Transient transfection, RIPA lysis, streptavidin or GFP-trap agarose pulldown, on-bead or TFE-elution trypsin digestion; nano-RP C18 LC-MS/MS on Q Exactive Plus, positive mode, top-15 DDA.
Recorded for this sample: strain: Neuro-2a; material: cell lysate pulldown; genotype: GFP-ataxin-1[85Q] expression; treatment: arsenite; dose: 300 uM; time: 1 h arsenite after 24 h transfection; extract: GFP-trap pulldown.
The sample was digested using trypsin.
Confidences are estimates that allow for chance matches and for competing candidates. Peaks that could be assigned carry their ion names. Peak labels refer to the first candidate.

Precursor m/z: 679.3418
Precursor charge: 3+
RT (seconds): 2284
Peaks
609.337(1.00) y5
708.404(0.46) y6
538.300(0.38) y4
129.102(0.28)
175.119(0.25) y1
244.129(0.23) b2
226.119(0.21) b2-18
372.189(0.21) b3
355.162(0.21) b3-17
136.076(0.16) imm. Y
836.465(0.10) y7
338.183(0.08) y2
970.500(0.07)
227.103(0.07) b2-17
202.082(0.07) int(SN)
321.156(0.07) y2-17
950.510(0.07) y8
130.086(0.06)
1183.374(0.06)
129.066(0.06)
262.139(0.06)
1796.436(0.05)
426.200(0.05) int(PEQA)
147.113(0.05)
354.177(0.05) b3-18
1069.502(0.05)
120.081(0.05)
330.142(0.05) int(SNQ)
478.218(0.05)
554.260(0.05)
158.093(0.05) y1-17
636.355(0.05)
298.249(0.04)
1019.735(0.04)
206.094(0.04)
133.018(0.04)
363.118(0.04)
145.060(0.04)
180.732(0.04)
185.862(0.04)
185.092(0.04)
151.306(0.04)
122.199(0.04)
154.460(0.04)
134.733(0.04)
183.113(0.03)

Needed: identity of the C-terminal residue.
Arginine (R)

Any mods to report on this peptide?
No reportable modification.

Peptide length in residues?
Its length is 18 residues.

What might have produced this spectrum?
* DKQPEQATTSNQVASLYR, probability 99%

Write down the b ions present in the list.
b2 and b3.